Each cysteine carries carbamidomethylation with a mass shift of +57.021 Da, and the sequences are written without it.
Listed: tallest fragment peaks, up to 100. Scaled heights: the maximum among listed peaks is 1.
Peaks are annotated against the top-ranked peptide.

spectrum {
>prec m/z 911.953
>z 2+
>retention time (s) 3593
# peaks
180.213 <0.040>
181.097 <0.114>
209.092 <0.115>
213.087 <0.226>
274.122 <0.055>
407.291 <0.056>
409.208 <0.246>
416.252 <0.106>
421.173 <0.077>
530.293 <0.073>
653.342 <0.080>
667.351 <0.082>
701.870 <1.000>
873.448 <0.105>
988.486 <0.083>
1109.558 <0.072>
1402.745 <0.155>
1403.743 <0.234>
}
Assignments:
- y4, 416.252
- y5, 530.293
- y6, 667.351
- y10, 1109.558
- y12++, 653.342
- y13, 1402.745
- y13++, 701.870
- b2, 209.092
- b4, 421.173
- a2, 181.097
- internal-PD, 213.087
- internal-DPPV, 409.208
- y13 M+1, 1403.743
Proposed peptides:
  [Gln->pyro-Glu]-QPPDPPVDVEVHNPTAK | strong
Mods: cyclisation to pyroglutamate on the N-terminus | Calculated mass: 1821.8897 Da | Matched intensity: 88% | Neutral mass: 1821.891 Da | Residues the ladder does not order: Q1-P2, P3-D4, P6-V7, D8-V11, P14-K17

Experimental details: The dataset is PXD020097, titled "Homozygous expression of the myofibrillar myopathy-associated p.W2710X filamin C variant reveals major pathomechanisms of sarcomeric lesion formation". The sample was taken from Mus musculus. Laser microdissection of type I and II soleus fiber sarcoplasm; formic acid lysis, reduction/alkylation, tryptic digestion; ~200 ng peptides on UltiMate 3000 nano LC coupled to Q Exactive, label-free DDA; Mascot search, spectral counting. Proteolysis: trypsin. The data come from Q Exactive.